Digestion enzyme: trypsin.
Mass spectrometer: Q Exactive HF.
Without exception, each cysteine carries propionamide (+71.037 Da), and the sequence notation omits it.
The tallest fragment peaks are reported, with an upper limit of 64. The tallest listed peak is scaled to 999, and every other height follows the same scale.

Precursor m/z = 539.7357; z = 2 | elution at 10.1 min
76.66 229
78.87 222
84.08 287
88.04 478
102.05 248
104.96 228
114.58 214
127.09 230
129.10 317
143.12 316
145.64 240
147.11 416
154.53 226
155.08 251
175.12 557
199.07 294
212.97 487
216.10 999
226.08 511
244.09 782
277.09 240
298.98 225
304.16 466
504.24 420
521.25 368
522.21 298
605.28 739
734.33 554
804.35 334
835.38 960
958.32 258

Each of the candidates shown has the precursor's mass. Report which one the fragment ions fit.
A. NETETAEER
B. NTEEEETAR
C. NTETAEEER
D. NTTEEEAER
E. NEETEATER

Answer: A
Matching b and y ions: 7 for A, 4 for B, 4 for C, 4 for D and 5 for E.

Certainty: firm
Peaks accounted for:
- immonium E, 102.05
- y(1), 175.12
- a(2), 216.10
- b(2)-18, 226.08
- b(2), 244.09
- y(2), 304.16
- y(4), 504.24
- y(5), 605.28
- y(6), 734.33
- y(7), 835.38